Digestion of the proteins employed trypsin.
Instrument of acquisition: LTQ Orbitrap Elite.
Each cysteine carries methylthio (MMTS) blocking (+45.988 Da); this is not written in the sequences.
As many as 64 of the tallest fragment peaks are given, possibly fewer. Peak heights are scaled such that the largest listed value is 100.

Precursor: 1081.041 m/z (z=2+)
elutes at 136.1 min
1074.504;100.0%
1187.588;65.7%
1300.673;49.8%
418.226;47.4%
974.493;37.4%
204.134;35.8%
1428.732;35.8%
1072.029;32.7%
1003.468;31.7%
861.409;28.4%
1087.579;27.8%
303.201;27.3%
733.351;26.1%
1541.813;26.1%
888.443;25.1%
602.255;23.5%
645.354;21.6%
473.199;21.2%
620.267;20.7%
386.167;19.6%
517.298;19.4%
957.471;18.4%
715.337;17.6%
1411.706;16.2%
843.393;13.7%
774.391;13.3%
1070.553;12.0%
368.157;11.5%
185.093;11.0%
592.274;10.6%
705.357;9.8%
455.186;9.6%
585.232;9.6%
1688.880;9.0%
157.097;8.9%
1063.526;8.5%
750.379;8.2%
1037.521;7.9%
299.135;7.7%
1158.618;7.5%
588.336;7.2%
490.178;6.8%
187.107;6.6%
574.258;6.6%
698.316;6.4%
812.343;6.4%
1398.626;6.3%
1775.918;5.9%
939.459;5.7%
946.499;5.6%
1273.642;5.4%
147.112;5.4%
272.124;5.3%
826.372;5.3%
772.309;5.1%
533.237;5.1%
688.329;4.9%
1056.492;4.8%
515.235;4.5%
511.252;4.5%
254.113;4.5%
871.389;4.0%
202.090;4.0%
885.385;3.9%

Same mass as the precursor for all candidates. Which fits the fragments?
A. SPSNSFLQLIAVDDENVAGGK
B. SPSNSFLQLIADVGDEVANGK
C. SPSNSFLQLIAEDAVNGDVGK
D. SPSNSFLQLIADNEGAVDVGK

D

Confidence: secure, 99%
Annotated peaks: 147.112: y1, 204.134: y2, 303.201: y3, 418.226: y4, 517.298: y5, 588.336: y6, 645.354: y7, 774.391: y8, 888.443: y9, 1003.468: y10, 1074.504: y11, 1187.588: y12, 1300.673: y13, 1428.732: y14, 1541.813: y15, 1688.880: y16, 1775.918: y17, 1037.521: y20 2+, 185.093: b2, 272.124: b3, 386.167: b4, 473.199: b5, 620.267: b6, 733.351: b7, 861.409: b8, 974.493: b9, 1087.579: b10, 1158.618: b11, 1273.642: b12, 187.107: y2-NH3, 1056.492: y11-H2O, 1411.706: y14-NH3, 254.113: b3-H2O, 368.157: b4-H2O, 455.186: b5-H2O, 602.255: b6-H2O, 715.337: b7-H2O, 843.393: b8-H2O, 957.471: b9-NH3, 1070.553: b10-NH3, 157.097: a2, 592.274: a6, 705.357: a7, 946.499: a9, 1072.029: parent-H2O 2+, 299.135: int. PSN, 533.237: int. PSNSF